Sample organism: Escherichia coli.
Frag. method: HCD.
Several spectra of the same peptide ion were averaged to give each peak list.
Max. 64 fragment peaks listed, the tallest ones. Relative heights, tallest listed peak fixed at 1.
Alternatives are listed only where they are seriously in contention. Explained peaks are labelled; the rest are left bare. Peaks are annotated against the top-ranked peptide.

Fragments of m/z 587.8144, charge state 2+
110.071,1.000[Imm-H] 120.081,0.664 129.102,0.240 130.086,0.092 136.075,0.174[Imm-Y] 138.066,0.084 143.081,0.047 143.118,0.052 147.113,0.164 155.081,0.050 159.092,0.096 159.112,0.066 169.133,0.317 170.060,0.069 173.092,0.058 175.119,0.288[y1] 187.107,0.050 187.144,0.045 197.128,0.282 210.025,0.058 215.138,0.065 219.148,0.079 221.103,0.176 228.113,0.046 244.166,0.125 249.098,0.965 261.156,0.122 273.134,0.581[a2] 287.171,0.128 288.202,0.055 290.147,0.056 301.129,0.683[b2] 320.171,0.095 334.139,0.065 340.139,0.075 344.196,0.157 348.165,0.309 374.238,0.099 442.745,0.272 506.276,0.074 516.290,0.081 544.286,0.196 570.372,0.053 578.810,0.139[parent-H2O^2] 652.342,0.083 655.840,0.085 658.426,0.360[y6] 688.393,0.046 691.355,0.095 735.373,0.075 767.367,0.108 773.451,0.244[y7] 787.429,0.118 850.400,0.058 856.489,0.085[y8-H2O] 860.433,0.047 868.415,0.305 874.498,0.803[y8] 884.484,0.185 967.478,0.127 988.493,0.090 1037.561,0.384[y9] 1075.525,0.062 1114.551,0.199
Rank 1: HYTN[Deamidated]ASLLVR
Probability correct: 0.99
Lower-ranked matches: none found
Formula: C52H83N15O16
Theoretical neutral mass: 1173.6142 Da
Matched intensity: 39%
Cleavages seen: 5 of 9
Protein's organism: Escherichia coli
Residues whose order the peaks leave open: A5-V9